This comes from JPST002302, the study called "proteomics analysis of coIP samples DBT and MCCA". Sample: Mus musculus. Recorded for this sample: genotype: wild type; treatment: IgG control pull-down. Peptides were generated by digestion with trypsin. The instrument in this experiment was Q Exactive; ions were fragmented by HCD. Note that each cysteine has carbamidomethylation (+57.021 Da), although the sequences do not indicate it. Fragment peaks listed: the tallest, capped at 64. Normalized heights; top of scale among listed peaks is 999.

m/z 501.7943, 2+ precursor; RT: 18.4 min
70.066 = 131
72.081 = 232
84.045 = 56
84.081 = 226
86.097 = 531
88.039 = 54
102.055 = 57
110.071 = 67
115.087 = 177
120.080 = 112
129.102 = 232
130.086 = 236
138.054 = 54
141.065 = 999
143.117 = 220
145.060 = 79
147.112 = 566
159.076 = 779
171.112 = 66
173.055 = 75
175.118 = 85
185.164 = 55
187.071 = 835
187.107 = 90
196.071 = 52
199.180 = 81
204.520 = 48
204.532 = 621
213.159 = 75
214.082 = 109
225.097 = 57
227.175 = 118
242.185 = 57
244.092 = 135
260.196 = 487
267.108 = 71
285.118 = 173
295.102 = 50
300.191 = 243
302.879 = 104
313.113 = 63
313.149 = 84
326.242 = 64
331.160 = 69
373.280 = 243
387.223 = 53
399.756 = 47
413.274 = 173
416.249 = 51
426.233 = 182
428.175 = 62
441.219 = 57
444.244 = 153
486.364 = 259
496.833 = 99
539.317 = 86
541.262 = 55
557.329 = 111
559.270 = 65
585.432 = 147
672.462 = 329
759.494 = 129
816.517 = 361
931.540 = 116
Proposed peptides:
- ADGSSVLIIK | almost certain, 99%
Molecular formula: C44H79N11O15; Theoretical neutral mass: 1001.5757 Da; Precursor error: -1.7 ppm; Matched intensity: 63%; Backbone bonds with an ion: 9 of 9; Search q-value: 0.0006; Protein's organism: Mus musculus
What each peak is: 147.112 is y1, 260.196 is y2, 373.280 is y3, 486.364 is y4, 585.432 is y5, 672.462 is y6, 759.494 is y7, 816.517 is y8, 931.540 is y9, 187.071 is b2, 244.092 is b3, 129.102 is y1-H2O, 130.086 is y1-NH3, 242.185 is y2-H2O, 399.756 is y8-H2O^2, 313.113 is b4-H2O, 159.076 is a2, 145.060 is int. GS, 173.055 is int. DG, 185.164 is int. VL-CO, 187.107 is int. SV, 199.180 is int. LI-CO, 213.159 is int. VL, 227.175 is int. LI, 300.191 is int. SVL, 326.242 is int. VLI, 331.160 is int. GSSV, 387.223 is int. SSVL, 413.274 is int. SVLI, 72.081 is imm V, 84.081 is imm K-NH3, 86.097 is imm L/I, 88.039 is imm D